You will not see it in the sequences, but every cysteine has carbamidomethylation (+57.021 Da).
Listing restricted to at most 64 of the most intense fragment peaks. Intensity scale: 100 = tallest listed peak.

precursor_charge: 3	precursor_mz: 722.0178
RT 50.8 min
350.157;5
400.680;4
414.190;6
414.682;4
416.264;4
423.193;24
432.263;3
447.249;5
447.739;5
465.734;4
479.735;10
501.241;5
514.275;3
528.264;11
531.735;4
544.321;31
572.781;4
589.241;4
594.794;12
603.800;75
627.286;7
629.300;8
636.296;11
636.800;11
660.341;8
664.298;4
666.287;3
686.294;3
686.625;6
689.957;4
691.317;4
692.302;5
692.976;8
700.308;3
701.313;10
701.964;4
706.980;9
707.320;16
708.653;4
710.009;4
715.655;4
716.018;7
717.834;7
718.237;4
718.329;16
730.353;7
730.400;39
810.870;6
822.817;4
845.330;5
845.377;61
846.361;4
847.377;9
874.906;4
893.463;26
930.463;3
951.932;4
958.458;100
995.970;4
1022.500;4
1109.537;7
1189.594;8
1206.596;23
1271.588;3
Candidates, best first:
1) TRQDQTDLPSEYWQIQR [99%]
Formula: C93H142N28O32
Calculated monoisotopic mass: 2163.0345 Da
Precursor error: -1.3 ppm
Explained intensity: 73%
Cleavages seen: 11 of 16
Residues whose order the peaks leave open: T1-D4, I15-R17
Interpreted peaks:
350.157;5 (n/a)
400.680;4 (n/a)
414.190;6 (b7-H2O^2+)
414.682;4 (b7-NH3^2+)
416.264;4 (y3)
423.193;24 (b7^2+)
432.263;3 (n/a)
447.249;5 (n/a)
447.739;5 (n/a)
465.734;4 (n/a)
479.735;10 (b8^2+)
501.241;5 (b4)
514.275;3 (n/a)
528.264;11 (b9^2+)
531.735;4 (n/a)
544.321;31 (y4)
572.781;4 (n/a)
589.241;4 (n/a)
594.794;12 (y9-H2O^2+)
603.800;75 (y9^2+)
627.286;7 (b11-H2O^2+)
629.300;8 (b5)
636.296;11 (b11^2+)
636.800;11 (b11^2+ M+1)
660.341;8 (y10^2+)
664.298;4 (n/a)
666.287;3 (n/a)
686.294;3 (n/a)
686.625;6 (n/a)
689.957;4 (n/a)
691.317;4 (n/a)
692.302;5 (n/a)
692.976;8 (n/a)
700.308;3 (n/a)
701.313;10 (n/a)
701.964;4 (n/a)
706.980;9 (n/a)
707.320;16 (n/a)
708.653;4 (n/a)
710.009;4 (n/a)
715.655;4 (n/a)
716.018;7 (parent-H2O^3+)
717.834;7 (b12^2+)
718.237;4 (n/a)
718.329;16 (n/a)
730.353;7 (b6)
730.400;39 (y5)
810.870;6 (b13^2+)
822.817;4 (n/a)
845.330;5 (n/a)
845.377;61 (b7)
846.361;4 (n/a)
847.377;9 (n/a)
874.906;4 (b14^2+)
893.463;26 (y6)
930.463;3 (a8)
951.932;4 (n/a)
958.458;100 (b8)
995.970;4 (n/a)
1022.500;4 (y7)
1109.537;7 (y8)
1189.594;8 (n/a)
1206.596;23 (y9)
1271.588;3 (b11)

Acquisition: Sample source (organism): Adineta vaga. Experimental condition: material: whole animal soluble protein extract. Digestion: trypsin. MS instrument: timsTOF Pro.